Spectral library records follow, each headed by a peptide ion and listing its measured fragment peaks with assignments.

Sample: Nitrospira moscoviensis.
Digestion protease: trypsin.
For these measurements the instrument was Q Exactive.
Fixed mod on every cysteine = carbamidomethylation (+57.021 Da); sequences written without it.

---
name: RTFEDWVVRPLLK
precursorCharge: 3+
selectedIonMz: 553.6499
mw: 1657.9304
mz: [120.080, 127.086, 129.102, 130.065, 130.086, 147.112, 159.091, 169.132, 170.059, 171.112, 175.089, 175.118, 183.148, 197.127, 201.122, 229.117, 233.164, 234.144, 239.149, 240.095, 261.090, 344.198, 405.225, 534.267, 595.309, 649.291, 677.865, 686.377, 687.859, 700.376, 700.873, 725.499, 742.919, 756.919, 766.429, 824.569, 835.369, 836.383, 902.464, 1015.537]
rel_int: [33, 21, 56, 27, 83, 69, 79, 23, 11, 13, 15, 16, 13, 11, 66, 16, 16, 11, 13, 11, 14, 11, 12, 18, 23, 100, 15, 61, 16, 37, 46, 41, 57, 16, 14, 21, 27, 11, 16, 14]
label: ["imm. F", null, "y1-18", null, "y1-17", "y1", "imm. W", null, null, null, null, null, null, null, null, null, null, null, null, null, null, null, "b3", "b4", "b9^2", "b5", null, null, null, "b11^2", "b11^2 iso1", "y6", "y12-18^2", "b12^2", null, "y7", "b6", null, null, null]
Confidence in the match: near certain

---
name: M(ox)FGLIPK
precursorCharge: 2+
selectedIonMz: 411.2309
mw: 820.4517
mz: [70.066, 72.081, 72.538, 72.543, 72.547, 74.060, 84.081, 86.097, 92.914, 106.707, 117.594, 120.080, 129.102, 130.065, 130.085, 133.065, 147.112, 153.590, 203.117, 209.052, 226.153, 244.164, 267.115, 292.832, 295.109, 310.845, 317.326, 320.828, 328.165, 338.803, 338.840, 347.812, 352.130, 392.812, 401.215, 470.352, 487.215, 679.825, 680.598, 762.334]
rel_int: [63, 9, 12, 35, 16, 31, 59, 76, 12, 9, 12, 100, 56, 35, 13, 8, 27, 11, 16, 9, 16, 67, 18, 13, 11, 27, 9, 67, 9, 14, 65, 13, 11, 13, 13, 10, 9, 9, 10, 9]
label: ["imm. P", null, null, null, null, null, "imm. K-17", "imm. L/I", null, null, null, "imm. F", "y1-18", null, "y1-17", null, "y1", null, null, null, "y2-18", "y2", "a2", null, "b2", null, null, null, null, null, null, null, "b3", null, null, null, null, null, null, null]
Confidence in the match: near certain

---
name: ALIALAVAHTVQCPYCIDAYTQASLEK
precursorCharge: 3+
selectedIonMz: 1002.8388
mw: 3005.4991
mz: [230.113, 233.128, 256.165, 258.144, 261.123, 276.155, 298.211, 310.139, 330.143, 369.250, 389.239, 421.152, 470.392, 476.270, 491.246, 547.311, 649.269, 652.445, 675.368, 776.414, 919.406, 939.471, 961.575, 1010.510, 1025.439, 1042.640, 1073.970, 1074.454, 1074.972, 1125.535, 1188.712, 1238.635, 1239.628, 1257.723, 1348.729, 1398.631, 1399.648, 1658.750, 1837.806, 1838.781]
rel_int: [47, 59, 31, 23, 27, 28, 58, 60, 28, 67, 23, 66, 26, 51, 39, 48, 26, 25, 31, 54, 25, 64, 44, 50, 23, 52, 61, 70, 65, 100, 49, 33, 41, 23, 39, 24, 27, 30, 29, 24]
label: ["TQ internal", "PY-28 internal", "ALA internal", "y2-18", "PY internal", "y2", "b3", null, null, "b4", "y3", "CPY internal", null, "y4", null, "y5", null, "b7", "y6", "y7", null, "y8", "b10", "y9", null, "b11-18", null, null, null, "y10", "b12", "y11", "y11 iso1", null, "b13", "y12", null, "y14", null, null]
Confidence in the match: near certain